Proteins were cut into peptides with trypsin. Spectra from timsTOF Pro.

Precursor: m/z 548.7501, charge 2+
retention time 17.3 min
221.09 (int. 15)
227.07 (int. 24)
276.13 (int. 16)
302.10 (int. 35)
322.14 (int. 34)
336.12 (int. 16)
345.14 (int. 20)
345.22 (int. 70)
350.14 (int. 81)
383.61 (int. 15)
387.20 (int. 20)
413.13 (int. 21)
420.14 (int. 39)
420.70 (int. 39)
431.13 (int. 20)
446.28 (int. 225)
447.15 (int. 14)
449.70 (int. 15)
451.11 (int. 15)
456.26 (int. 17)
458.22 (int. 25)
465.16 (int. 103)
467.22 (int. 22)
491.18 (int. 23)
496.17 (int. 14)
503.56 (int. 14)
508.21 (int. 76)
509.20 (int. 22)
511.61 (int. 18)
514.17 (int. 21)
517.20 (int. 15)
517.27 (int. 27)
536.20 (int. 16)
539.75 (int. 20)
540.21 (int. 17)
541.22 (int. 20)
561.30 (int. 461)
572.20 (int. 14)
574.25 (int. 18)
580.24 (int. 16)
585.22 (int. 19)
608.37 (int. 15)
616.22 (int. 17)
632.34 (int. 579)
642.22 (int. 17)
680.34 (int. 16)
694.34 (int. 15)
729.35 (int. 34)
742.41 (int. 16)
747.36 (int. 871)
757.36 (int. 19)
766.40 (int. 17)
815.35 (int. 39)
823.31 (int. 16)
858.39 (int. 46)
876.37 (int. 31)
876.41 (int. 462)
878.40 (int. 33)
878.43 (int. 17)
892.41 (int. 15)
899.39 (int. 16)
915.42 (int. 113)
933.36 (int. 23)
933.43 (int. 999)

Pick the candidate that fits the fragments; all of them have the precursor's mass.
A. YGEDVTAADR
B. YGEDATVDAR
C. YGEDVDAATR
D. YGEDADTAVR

YGEDADTAVR (D).

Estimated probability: 99%
Ions assigned: 221.09 [b2+], 302.10 [internal GED], 322.14 [a3+], 345.22 [y3+], 350.14 [b3+], 446.28 [y4+], 447.15 [b4-H2O+], 458.22 [y9-H2O++], 465.16 [b4+], 467.22 [y9++], 508.21 [a5+], 536.20 [b5+], 539.75 [precursor-H2O++], 561.30 [y5+], 632.34 [y6+], 729.35 [y7-H2O+], 747.36 [y7+], 823.31 [b8+], 858.39 [y8-H2O+], 876.41 [y8+], 915.42 [y9-H2O+], 933.43 [y9+]